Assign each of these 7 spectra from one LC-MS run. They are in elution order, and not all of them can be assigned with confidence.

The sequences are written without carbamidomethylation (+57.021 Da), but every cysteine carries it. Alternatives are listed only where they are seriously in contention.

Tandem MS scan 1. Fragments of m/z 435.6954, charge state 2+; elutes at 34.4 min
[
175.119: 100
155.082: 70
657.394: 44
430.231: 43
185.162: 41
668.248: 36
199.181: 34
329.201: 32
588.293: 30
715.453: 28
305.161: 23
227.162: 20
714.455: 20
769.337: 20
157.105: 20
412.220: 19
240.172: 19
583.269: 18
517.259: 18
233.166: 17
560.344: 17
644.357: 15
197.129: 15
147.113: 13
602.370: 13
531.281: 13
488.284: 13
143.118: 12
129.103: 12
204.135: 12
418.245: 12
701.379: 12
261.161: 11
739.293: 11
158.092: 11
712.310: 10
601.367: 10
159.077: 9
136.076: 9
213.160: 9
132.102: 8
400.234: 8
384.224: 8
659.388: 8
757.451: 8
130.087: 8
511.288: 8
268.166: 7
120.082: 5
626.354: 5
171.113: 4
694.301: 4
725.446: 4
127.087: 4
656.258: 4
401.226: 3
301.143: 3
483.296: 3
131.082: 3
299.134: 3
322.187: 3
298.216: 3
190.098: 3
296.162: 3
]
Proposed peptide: TGESGVDAI, carrying a sodium ion in place of a proton (+21.982 Da) at an undetermined site
Confidence in the match: low, 40%
Identified fragments: 132.10 [y1] | 583.27 [y6] | 712.31 [y7] | 769.34 [y8] | 159.08 [b2] | 668.25 [b7] | 739.29 [b8] | 694.30 [y7-H2O] | 131.08 [a2]

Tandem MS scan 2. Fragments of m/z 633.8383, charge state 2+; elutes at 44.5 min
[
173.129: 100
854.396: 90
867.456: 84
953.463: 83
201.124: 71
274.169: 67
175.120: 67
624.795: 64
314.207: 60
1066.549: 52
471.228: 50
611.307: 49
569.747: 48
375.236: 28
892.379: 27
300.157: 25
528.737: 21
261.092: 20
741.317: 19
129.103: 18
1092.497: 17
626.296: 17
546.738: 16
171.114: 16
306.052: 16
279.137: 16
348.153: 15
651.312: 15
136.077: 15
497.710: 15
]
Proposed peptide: SLLVLDQQGGSK with a sodium ion in place of a proton (+21.982 Da); the site is not settled
Confidence in the match: low, 40%
Identified fragments: 741.32 [y7] | 854.40 [y8] | 953.46 [y9] | 1066.55 [y10] | 201.12 [b2] | 314.21 [b3] | 129.10 [y1-H2O] | 173.13 [a2]

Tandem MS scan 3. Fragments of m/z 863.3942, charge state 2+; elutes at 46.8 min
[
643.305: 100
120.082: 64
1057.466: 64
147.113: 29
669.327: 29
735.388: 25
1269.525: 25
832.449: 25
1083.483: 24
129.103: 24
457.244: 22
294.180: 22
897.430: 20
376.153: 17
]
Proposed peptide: ERLEN[Deamidated]GEPMPDYFK
Confidence in the match: fairly high, 90%
Elemental formula: C76H112N18O26S
Identified fragments: 147.11 [y1] | 294.18 [y2] | 457.24 [y3] | 669.33 [y5] | 897.43 [y7] | 1083.48 [y9] | 643.31 [b5] | 1057.47 [b9] | 1269.53 [b11] | 129.10 [y1-H2O] | 376.15 [int. PDY] | 120.08 [Imm-F]

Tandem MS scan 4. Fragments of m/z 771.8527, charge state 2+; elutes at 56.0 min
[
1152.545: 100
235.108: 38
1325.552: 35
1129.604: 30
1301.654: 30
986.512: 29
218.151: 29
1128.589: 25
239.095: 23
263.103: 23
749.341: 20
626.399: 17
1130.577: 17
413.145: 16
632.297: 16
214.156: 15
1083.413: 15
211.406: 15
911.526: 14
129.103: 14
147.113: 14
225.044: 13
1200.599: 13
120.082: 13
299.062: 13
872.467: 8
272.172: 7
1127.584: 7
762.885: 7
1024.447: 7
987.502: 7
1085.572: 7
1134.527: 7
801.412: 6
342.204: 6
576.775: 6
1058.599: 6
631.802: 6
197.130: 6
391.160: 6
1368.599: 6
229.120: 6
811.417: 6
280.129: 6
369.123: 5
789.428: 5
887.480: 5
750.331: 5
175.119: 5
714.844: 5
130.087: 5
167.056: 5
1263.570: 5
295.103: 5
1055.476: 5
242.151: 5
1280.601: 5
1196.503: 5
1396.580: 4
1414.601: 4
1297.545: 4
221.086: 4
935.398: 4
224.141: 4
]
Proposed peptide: DFQPEDLSELEAK, carrying a sodium ion in place of a proton (+21.982 Da) at an undetermined site
Confidence in the match: fairly high, 90%
Identified fragments: 147.11 [y1] | 218.15 [y2] | 811.42 [y7] | 1055.48 [y9] | 1152.55 [y10] | 576.78 [y10++] | 1280.60 [y11] | 263.10 [b2] | 391.16 [b3] | 1083.41 [b9] | 1196.50 [b10] | 1325.55 [b11] | 1396.58 [b12] | 129.10 [y1-H2O] | 130.09 [y1-NH3] | 1134.53 [y10-H2O] | 1263.57 [y11-NH3] | 631.80 [y11-H2O++] | 632.30 [y11-NH3++] | 235.11 [a2] | 1368.60 [a12] | 229.12 [int. DL] | 120.08 [Imm-F]

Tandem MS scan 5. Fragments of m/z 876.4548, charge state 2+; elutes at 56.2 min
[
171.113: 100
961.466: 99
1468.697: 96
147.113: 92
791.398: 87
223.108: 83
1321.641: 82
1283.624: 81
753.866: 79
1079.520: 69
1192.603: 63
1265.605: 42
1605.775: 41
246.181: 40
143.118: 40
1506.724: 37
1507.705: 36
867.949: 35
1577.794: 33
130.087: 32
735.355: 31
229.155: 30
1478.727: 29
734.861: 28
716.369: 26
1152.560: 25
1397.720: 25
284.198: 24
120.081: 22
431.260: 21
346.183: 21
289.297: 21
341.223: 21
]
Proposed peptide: AVIGQMETGAVLENAVK plus a sodium ion in place of a proton (+21.982 Da), site not determined
Confidence in the match: fairly high, 90%
Identified fragments: 147.11 [y1] | 246.18 [y2] | 431.26 [y4] | 1283.62 [y12] | 1468.70 [y14] | 734.86 [y14++] | 791.40 [y15++] | 171.11 [b2] | 284.20 [b3] | 341.22 [b4] | 1079.52 [b11] | 1192.60 [b12] | 1321.64 [b13] | 1506.72 [b15] | 1605.78 [b16] | 130.09 [y1-NH3] | 229.16 [y2-NH3] | 1265.61 [y12-H2O] | 143.12 [a2] | 1478.73 [a15] | 1577.79 [a16] | 867.95 [precursor-NH3++]

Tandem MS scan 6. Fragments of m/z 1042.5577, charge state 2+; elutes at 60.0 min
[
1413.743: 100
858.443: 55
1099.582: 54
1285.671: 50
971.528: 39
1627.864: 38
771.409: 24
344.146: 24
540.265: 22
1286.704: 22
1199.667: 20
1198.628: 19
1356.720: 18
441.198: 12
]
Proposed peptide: EDVITLGASVQLSGPVANTGR
Confidence in the match: fairly high, 90%
Elemental formula: C88H150N26O32
Identified fragments: 771.41 [y8] | 858.44 [y9] | 971.53 [y10] | 1099.58 [y11] | 1285.67 [y13] | 1356.72 [y14] | 1413.74 [y15] | 1627.86 [y17] | 344.15 [b3] | 540.27 [b5-H2O]

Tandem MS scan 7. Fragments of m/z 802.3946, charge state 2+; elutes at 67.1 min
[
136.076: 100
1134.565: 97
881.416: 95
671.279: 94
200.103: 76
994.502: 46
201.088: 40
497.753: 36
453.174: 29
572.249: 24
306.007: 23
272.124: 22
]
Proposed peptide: DAHEFAPLLASYAQA
Confidence in the match: fairly high, 90%
Elemental formula: C73H106N18O23
Identified fragments: 453.17 [b4] | 671.28 [b6] | 881.42 [b8] | 994.50 [b9] | 497.75 [b9++] | 200.10 [y2-H2O] | 201.09 [y2-NH3] | 272.12 [y3-NH3] | 1134.57 [b11-H2O] | 136.08 [Imm-Y]

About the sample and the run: The sample is from Brucella abortus. Brucella abortus was exposed for 3 h to seven single stresses (serum, nutrient starvation, acid/heat/salt/osmotic, peroxide/nitric oxide, oxygen deficiency, iron limitation, polymyxin B) and a combined multi-stress, then compared with a control grown in tryptic soy broth. Label-free proteomics quantified the proteome changes, with two biological and two technical replicates per condition. Protease for the digest: trypsin. These spectra were measured on Q Exactive.